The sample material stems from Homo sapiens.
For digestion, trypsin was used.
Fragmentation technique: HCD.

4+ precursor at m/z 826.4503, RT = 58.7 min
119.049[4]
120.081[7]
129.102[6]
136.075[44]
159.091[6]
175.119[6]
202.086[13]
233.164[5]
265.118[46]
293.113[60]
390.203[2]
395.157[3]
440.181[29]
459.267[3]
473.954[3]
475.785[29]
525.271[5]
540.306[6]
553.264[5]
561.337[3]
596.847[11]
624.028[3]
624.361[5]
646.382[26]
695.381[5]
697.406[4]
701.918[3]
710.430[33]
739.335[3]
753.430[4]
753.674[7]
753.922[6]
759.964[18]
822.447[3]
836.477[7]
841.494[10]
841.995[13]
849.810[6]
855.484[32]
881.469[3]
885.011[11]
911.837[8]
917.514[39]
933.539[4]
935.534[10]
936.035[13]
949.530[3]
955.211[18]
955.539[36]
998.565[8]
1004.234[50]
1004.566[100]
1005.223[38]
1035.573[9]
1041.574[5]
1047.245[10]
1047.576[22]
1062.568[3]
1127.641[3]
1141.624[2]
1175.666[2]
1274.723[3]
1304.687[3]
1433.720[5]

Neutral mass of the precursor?
The neutral mass is 3301.772 Da, from (m/z − 1.00728) × 4.

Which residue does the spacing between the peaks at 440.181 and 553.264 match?
A difference of 113.083 is observed; it matches leucine or isoleucine (L/I), residue mass 113.084.

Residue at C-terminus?
R = arginine.

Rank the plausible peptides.
YEFLWGPRALAETSYVKVLEHVVRVNAR
Estimated confidence: 99%

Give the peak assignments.
y26+++ iso1	1004.566
b2+	293.113
y26+++	1004.234
a2+	265.118
immonium Y	136.075
y24+++	917.514
y25+++ iso1	955.539
y12++	710.430
y23+++	855.484
b3+	440.181
y8++	475.785
y11++	646.382
y27+++ iso1	1047.576
y13++	759.964
y25+++	955.211
y16++ iso1	936.035
y14++ iso1	841.995
y15++	885.011
y10++	596.847
y14++	841.494
y16++	935.534
y27+++	1047.245
y18++	1035.573
y22+++	836.477
immonium F	120.081
y1+	175.119
y9++	540.306
immonium W	159.091
a4+	525.271
y16+++ iso1	624.361
b12+	1433.720
b4+	553.264
y6-NH3+	697.406
y8-NH3+	933.539
b11+	1304.687
y14+++	561.337
y16+++	624.028
y12+++	473.954
y12-NH3++	701.918
y4+	459.267
y11-NH3+	1274.723
y20++	1127.641
internal EFL	390.203
y10-NH3+	1175.666